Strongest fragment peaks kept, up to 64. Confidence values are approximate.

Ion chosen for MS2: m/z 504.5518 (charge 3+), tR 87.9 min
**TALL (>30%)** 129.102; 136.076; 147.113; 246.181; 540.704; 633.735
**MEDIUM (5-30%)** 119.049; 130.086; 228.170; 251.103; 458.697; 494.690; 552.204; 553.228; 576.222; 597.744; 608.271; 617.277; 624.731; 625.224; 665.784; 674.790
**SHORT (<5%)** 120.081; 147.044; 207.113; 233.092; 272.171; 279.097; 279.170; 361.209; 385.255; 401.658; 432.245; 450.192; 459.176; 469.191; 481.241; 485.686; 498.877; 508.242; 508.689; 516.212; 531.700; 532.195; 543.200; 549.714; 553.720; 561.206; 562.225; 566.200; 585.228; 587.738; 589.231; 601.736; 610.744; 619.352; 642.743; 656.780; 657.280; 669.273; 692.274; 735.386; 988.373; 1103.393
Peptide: YDSMLGIFDADVK with a calcium ion in place of two protons (+37.947 Da); the site is not settled
Confidence in the match: 0.90
Organism: Marchantia polymorpha | Measured neutral mass: 1510.634 Da
Matched peaks: F immonium 120.081, y1-H2O+ 129.102, y1-NH3+ 130.086, Y immonium 136.076, y1+ 147.113, y2-H2O+ 228.170, y2+ 246.181, a2+ 251.103, b2+ 279.097, y3+ 361.209, y4+ 432.245, parent-NH3+++ 498.877, y9++ 508.242, y11-H2O++ 608.271, y11++ 617.277, y12-H2O++ 665.784, y12++ 674.790

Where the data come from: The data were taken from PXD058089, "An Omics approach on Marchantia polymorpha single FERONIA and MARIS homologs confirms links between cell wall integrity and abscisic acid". The sample was taken from Marchantia polymorpha. Sample conditions: run type: fraction series; material: thallus with rhizoids; pooled conditions: Tak-1, Tak-2, Mpfer-1, Mpmri-1; extract: strong cation exchange fractionation; fraction: SCX fraction 7. The digest was prepared with trypsin. Instrument: Q Exactive Plus; fragmentation: HCD.